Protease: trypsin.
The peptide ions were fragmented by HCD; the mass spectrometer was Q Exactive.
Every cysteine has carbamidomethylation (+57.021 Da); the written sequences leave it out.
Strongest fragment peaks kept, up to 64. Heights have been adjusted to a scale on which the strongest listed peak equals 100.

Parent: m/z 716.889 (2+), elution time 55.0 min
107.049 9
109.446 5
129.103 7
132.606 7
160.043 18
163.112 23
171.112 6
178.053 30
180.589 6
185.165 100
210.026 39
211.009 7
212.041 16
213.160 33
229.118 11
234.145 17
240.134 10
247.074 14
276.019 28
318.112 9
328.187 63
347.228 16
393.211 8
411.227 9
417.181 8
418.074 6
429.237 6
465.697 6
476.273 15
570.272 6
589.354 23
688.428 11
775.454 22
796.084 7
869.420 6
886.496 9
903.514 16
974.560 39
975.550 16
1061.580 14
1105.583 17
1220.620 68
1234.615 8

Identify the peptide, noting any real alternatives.
  VIDMAQSVLELSK	near certain, 99%

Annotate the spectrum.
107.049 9 unassigned
109.446 5 unassigned
129.103 7 y(1)-H2O
132.606 7 unassigned
160.043 18 unassigned
163.112 23 unassigned
171.112 6 unassigned
178.053 30 unassigned
180.589 6 unassigned
185.165 100 a(2)
210.026 39 unassigned
211.009 7 unassigned
212.041 16 unassigned
213.160 33 b(2)
229.118 11 ID internal
234.145 17 y(2)
240.134 10 unassigned
247.074 14 DM internal
276.019 28 unassigned
318.112 9 DMA internal
328.187 63 b(3)
347.228 16 y(3)
393.211 8 unassigned
411.227 9 unassigned
417.181 8 unassigned
418.074 6 unassigned
429.237 6 SVLE internal
465.697 6 unassigned
476.273 15 y(4)
570.272 6 unassigned
589.354 23 y(5)
688.428 11 y(6)
775.454 22 y(7)
796.084 7 unassigned
869.420 6 unassigned
886.496 9 y(8)-NH3
903.514 16 y(8)
974.560 39 y(9)
975.550 16 unassigned
1061.580 14 unassigned
1105.583 17 y(10)
1220.620 68 y(11)
1234.615 8 unassigned